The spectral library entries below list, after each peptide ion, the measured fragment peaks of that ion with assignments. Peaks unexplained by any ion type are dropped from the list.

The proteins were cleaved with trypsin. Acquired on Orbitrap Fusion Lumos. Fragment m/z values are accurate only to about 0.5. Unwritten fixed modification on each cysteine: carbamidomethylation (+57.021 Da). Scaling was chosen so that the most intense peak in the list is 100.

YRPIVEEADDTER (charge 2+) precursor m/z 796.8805
175.20/100 <y1>
303.15/100 <b2-NH3>
320.23/82 <b2>
400.23/26 <b3-NH3>
405.20/86 <y3>
520.23/43 <y4>
637.33/25 <y11 2+>
706.40/19 <y6>
758.39/54 <b6>
787.93/83 <precursor-H2O 2+>
1073.54/34 <b9>
1188.61/32 <b10>
1273.60/54 <y11>
Probability: 99%

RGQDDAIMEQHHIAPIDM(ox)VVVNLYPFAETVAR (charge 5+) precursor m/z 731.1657
120.22/3 <imm F>
136.16/40 <imm Y>
175.20/4 <y1>
214.19/7 <b2>
327.20/3 <y3-H2O>
445.69/28 <y8 2+>
446.38/20 <y4>
527.40/5 <y9 2+>
572.35/6 <b5>
575.32/8 <y5>
643.59/50 <b17 3+>
646.37/16 <y6>
647.40/5 <y6 M+1>
692.67/100 <b18 3+>
710.01/14 <b12 2+>
725.71/41 <b19 3+>
756.36/3 <b7>
758.71/16 <b20 3+>
766.37/6 <b13 2+>
793.48/14 <y7>
794.48/4 <y7 M+1>
802.13/34 <b14 2+>
867.55/21 <b23 3+>
890.49/69 <y8>
891.47/32 <y8 M+1>
964.65/18 <b17 2+>
1038.18/14 <b18 2+>
1053.55/7 <y9>
1054.49/4 <y9 M+1>
Probability: 99%

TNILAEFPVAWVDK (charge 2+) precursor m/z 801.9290
120.18/5 <imm F>
129.14/6 <y1-H2O>
188.19/4 <a2>
199.21/9 <b2-NH3>
216.09/100 <b2>
262.14/9 <y2>
301.18/5 <a3>
311.24/3 <b3-H2O>
329.25/48 <b3>
361.24/8 <y3>
442.27/7 <b4>
496.34/3 <b5-NH3>
513.36/4 <b5>
529.31/3 <y4-H2O>
547.31/19 <y4>
601.35/3 <y5-NH3>
618.33/16 <y5>
625.31/3 <b6-NH3>
814.47/36 <y7>
815.46/6 <y7 M+1>
961.51/20 <y8>
1090.51/13 <y9>
1161.58/25 <y10>
1162.59/4 <y10 M+1>
1274.64/12 <y11>
Probability: 99%

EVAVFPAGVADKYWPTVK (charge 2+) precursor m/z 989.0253
120.11/18 <imm F>
136.09/13 <imm Y>
147.09/12 <y1>
201.23/21 <a2>
228.17/17 <y2-H2O>
229.10/25 <b2>
246.28/11 <y2>
282.23/28 <b3-H2O>
300.20/100 <b3>
371.27/40 <a4>
381.17/21 <b4-H2O>
399.22/65 <b4>
400.24/16 <b4 M+1>
444.24/40 <y4>
518.27/14 <a5>
546.38/15 <b5>
630.31/17 <y5>
686.42/10 <a7>
716.48/76 <y13 2+>
789.95/33 <y14 2+>
921.61/23 <y7>
980.01/26 <precursor-H2O 2+>
1018.47/11 <y8-H2O>
1107.49/17 <y9>
1263.77/10 <y11>
1431.71/29 <y13>
Probability: 99%

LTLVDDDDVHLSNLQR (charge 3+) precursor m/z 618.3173
110.20/12 <imm H>
152.14/10 <y2 2+>
175.22/14 <y1>
187.23/75 <a2>
197.25/28 <b2-H2O>
215.19/56 <b2>
303.26/7 <y2>
310.33/39 <b3-H2O>
328.28/9 <b3>
416.33/6 <y3>
434.34/36 <y7 2+>
483.94/22 <y8 2+>
530.39/14 <y4>
532.33/5 <y9-H2O 2+>
541.37/10 <y9 2+>
598.98/22 <y10 2+>
600.43/6 <y5-NH3>
656.45/30 <y11 2+>
713.89/89 <y12 2+>
730.50/59 <y6>
731.49/6 <y6 M+1>
754.55/11 <y13-H2O 2+ or b7-H2O>
763.50/100 <y13 2+>
820.06/61 <y14 2+>
867.56/67 <y7>
868.52/10 <y7 M+1>
870.56/20 <y15 2+>
966.61/15 <y8>
1081.59/6 <y9>
Probability: 99%